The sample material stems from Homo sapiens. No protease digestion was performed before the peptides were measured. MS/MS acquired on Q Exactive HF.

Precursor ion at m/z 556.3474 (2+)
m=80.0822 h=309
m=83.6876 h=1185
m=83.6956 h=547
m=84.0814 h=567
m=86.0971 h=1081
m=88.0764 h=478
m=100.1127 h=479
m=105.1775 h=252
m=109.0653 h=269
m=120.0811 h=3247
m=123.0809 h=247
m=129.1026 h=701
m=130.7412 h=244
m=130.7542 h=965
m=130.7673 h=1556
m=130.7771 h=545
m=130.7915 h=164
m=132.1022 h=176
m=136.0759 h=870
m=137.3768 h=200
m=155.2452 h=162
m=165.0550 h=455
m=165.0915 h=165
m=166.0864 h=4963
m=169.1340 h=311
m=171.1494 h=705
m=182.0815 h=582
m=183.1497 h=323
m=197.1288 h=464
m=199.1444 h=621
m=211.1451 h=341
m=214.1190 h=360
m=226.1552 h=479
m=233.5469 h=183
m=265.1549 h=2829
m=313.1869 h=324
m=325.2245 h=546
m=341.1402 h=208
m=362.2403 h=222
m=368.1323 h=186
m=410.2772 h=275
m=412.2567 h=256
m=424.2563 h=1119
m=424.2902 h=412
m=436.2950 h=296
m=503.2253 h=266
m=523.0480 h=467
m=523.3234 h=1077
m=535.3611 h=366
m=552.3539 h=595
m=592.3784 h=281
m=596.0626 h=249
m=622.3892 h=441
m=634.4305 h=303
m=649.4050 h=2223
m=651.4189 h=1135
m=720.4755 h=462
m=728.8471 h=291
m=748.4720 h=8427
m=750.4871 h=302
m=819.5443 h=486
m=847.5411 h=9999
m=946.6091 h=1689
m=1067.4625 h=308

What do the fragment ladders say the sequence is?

The 2+ precursor ion, m/z 556.3474, has neutral mass 1110.680 Da.

Take a proton (1.007) as the start and read the b series from the N-terminus:
b2 197.1288: +196.1215 = possibly P + V
b3 325.2245: +128.0957 = K
b5 535.3611: +210.1366 = possibly L/I + P
b6 592.3784: +57.0173 = G
b7 649.4050: +57.0266 = G
b8 748.4720: +99.0670 = V
b9 847.5411: +99.0691 = V
b10 946.6091: +99.0680 = V
From the final b ion to the full peptide (MH+, water subtracted): 147.07 = F

Reading, N- to C-terminus: [gap 196.1215]K[gap 210.1366]GGVVVF (unresolved stretches are given as masses).

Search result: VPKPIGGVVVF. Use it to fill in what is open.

The gap of 196.1215 is VP, calculated 196.121.
The gap of 210.1366 is PI, calculated 210.137.
The peptide's calculated mass is 1110.680 Da.

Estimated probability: 0.99
What each peak is:
84.0814: immonium K-NH3
86.0971: immonium L/I
120.0811: immonium F
166.0864: y1
169.1340: a2
171.1494: internal VV-CO
183.1497: internal PI-CO
197.1288: b2
199.1444: internal VV
211.1451: internal PI
214.1190: internal GGV
226.1552: internal PK
265.1549: y2
313.1869: internal GGVV
325.2245: b3
424.2563: internal PIGGV
436.2950: internal PKPI
523.3234: internal PIGGVV
535.3611: b5
592.3784: b6
649.4050: b7
720.4755: a8
748.4720: b8
819.5443: a9
847.5411: b9
946.6091: b10